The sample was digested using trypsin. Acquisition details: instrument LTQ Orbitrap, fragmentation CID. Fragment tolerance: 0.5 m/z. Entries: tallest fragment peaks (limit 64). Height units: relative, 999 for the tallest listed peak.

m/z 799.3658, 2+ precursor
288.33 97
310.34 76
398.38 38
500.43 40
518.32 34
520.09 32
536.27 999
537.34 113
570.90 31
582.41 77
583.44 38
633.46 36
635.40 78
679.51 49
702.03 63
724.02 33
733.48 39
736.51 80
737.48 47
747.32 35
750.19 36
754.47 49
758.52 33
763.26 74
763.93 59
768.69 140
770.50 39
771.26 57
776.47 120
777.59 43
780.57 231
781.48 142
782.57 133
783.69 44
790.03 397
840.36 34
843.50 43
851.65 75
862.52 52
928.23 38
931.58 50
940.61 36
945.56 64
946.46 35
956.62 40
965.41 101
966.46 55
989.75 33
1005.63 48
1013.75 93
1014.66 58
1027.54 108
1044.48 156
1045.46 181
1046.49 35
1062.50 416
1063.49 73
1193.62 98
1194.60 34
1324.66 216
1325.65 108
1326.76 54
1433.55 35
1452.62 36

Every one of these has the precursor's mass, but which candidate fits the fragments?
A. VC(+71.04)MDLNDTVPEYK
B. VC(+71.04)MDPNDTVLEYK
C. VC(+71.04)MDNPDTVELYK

A, VC(+71.04)MDLNDTVPEYK.

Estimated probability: 90%
Marked peaks: 310.34 is y2, 518.32 is y4-H2O, 536.27 is y4, 537.34 is y4 isotope, 633.46 is b5, 635.40 is y5, 736.51 is y6, 737.48 is y6 isotope, 747.32 is b6, 790.03 is parent-H2O 2+, 862.52 is b7, 945.56 is b8-H2O, 965.41 is y8, 966.46 is y8 isotope, 1044.48 is b9-H2O, 1045.46 is b9-NH3, 1046.49 is b9-NH3 isotope, 1062.50 is b9, 1063.49 is b9 isotope, 1193.62 is y10, 1194.60 is y10 isotope, 1324.66 is y11, 1325.65 is y11 isotope